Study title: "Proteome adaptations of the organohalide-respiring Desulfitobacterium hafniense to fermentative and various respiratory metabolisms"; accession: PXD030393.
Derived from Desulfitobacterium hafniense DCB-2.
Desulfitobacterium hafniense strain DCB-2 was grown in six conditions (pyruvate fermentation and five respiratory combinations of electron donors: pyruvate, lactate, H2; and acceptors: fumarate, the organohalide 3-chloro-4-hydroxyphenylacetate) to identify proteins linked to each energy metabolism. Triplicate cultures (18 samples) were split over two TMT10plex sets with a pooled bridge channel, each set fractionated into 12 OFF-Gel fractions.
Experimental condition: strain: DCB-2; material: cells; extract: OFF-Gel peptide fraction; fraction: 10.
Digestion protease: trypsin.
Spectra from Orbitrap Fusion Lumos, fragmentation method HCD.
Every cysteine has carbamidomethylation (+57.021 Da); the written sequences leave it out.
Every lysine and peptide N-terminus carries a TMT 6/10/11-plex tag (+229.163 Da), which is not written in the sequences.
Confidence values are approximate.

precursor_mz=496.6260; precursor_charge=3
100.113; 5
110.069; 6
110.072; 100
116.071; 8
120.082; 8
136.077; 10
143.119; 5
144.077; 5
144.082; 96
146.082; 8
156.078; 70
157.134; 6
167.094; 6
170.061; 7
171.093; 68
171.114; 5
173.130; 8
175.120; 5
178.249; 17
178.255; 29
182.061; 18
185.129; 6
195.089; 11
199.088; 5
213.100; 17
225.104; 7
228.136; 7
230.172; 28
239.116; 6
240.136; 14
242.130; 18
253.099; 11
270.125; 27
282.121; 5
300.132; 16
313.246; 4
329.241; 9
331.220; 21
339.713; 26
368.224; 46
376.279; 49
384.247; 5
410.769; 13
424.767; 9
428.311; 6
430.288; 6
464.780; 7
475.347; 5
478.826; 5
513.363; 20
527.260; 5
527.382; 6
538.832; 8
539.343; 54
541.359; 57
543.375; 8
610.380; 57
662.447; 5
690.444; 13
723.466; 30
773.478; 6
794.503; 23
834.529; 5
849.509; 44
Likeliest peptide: TPLHGIINISGH
Confidence: 99%
Mods: only the fixed ones | Elemental formula: C64[13C]4H111N18[15N]O18 | Calculated mass: 1486.8459 Da | Mass error: +6.9 ppm | Explained intensity: 35% | Bonds covered: 9 of 11 | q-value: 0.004 | Neutral mass: 1486.856 Da | Cleavage: one end was not made by the enzyme | Order not fixed by the main ion series: P2-L3, N8-I9
Interpreted peaks: 110.072: Imm-H, 156.078: y1, 195.089: y2-H2O, 213.100: y2, 230.172: intact tag, 282.121: y3-H2O, 300.132: y3, 331.220: b1, 339.713: b4 2+, 368.224: b5 2+, 424.767: b6 2+, 513.363: a3, 527.260: y5, 541.359: b3